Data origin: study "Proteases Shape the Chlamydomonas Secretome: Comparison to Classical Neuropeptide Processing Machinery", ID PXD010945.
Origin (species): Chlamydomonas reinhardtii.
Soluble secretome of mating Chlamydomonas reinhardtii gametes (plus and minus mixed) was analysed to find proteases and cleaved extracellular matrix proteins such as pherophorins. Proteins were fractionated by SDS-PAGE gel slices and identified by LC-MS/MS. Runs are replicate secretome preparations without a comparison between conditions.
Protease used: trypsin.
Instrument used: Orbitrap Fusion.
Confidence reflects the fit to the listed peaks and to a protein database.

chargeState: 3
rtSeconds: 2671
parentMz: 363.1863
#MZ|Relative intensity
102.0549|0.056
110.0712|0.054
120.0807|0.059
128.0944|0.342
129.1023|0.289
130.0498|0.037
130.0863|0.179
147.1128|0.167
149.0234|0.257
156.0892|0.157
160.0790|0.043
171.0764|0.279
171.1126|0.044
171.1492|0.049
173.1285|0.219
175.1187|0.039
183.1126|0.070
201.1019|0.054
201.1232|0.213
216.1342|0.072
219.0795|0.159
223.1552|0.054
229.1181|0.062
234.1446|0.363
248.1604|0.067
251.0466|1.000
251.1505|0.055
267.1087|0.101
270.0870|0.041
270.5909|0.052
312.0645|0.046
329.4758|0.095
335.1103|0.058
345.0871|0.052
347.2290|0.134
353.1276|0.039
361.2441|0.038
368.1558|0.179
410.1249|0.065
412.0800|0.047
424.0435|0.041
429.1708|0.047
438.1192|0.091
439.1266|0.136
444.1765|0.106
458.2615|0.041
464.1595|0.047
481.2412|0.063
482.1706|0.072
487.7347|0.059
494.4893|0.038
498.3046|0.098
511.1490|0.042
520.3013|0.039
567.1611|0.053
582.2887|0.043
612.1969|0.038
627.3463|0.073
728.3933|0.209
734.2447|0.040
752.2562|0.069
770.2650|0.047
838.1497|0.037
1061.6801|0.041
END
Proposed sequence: LDMTEHITK (99%)
Modifications: none
Molecular formula: C46H78N12O16S
Monoisotopic mass: 1086.5379 Da
Mass error: -0.8 ppm
Intensity explained: 22%
Cleavages seen: 8 of 8
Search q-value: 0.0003
Precursor neutral mass: 1086.537 Da
Ion assignments: 102.0549: imm. E, 110.0712: imm. H, 129.1023: y1-H2O+, 130.0863: y1-NH3+, 147.1128: y1+, 201.1232: a2+, 229.1181: b2+, 248.1604: y2+, 361.2441: y3+, 487.7347: y8++, 498.3046: y4+, 627.3463: y5+, 728.3933: y6+